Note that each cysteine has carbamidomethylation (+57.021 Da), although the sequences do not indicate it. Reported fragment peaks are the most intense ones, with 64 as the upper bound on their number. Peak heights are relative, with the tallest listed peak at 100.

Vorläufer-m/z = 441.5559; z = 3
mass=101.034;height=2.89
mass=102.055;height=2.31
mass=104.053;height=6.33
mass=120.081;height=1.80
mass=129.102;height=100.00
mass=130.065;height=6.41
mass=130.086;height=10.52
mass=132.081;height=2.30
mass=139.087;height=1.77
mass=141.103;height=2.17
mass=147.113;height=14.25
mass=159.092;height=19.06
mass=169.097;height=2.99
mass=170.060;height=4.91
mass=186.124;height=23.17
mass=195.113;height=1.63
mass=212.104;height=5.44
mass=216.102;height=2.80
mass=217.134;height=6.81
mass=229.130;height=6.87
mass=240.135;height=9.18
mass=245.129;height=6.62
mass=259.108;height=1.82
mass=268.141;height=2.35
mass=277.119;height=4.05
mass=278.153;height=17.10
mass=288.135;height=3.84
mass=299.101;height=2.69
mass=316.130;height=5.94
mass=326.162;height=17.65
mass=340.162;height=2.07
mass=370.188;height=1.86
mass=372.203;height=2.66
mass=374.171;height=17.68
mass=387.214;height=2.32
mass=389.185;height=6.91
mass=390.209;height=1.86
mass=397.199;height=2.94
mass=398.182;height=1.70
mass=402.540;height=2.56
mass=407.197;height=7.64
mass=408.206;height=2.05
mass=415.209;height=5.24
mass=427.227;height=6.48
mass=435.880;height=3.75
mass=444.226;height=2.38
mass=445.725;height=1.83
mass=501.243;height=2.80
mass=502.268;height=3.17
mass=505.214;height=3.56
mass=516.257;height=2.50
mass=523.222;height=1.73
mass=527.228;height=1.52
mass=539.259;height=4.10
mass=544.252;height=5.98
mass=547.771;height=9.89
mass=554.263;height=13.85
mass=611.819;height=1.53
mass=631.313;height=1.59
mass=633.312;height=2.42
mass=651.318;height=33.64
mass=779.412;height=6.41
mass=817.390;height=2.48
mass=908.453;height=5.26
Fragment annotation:
| m/z | ion |
|---|---|
| 147.113 | y1 +K |
| 278.153 | y2 +M |
| 407.197 | y3 +E |
| 554.263 | y4 +F |
| 651.318 | y5 +P |
| 326.162 | y5++ |
| 779.412 | y6 +K |
| 390.209 | y6++ |
| 908.453 | y7 +E |
| 547.771 | y8++ +W |
| 611.819 | y9++ +K |
| 101.034 | b1 +[Carbamyl]-G |
| 229.130 | b2 +K |
| 415.209 | b3 +W |
| 544.252 | b4 +E |
| 129.102 | y1-H2O |
| 130.086 | y1-NH3 |
| 389.185 | y3-H2O |
| 633.312 | y5-H2O |
| 445.725 | y7-H2O++ |
| 539.259 | y8-NH3++ |
| 212.104 | b2-NH3 |
| 397.199 | b3-H2O |
| 398.182 | b3-NH3 |
| 527.228 | b4-NH3 |
| 387.214 | a3 |
| 516.257 | a4 |
| 435.880 | prec-NH3+++ |
| 217.134 | internal PF-CO |
| 245.129 | internal PF |
| 259.108 | internal FE-H2O |
| 277.119 | internal FE |
| 288.135 | internal WE-CO |
| 316.130 | internal WE |
| 374.171 | internal PFE |
| 444.226 | internal KWE |
| 502.268 | internal EKPF |
| 505.214 | internal PFEM |
| 102.055 | E immonium |
| 104.053 | M immonium |
| 120.081 | F immonium |
| 159.092 | W immonium |
Possible identities:
1. [Carbamyl]-GKWEKPFEMK (confidence 85%)
Modified residues: carbamylation on the N-terminus
Formula: C61H91N15O16S
Calculated monoisotopic mass: 1321.6489 Da
Precursor mass error: -2.3 ppm
Explained intensity: 81%
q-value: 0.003
Species: Bos taurus
Measured neutral mass: 1321.646 Da
Residues whose order the peaks leave open: none

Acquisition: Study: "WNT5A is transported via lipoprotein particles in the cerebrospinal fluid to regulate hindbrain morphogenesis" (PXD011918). The specimen is from Rattus norvegicus. Proteins were cut into peptides with trypsin. Acquisition was done on LTQ Orbitrap Elite.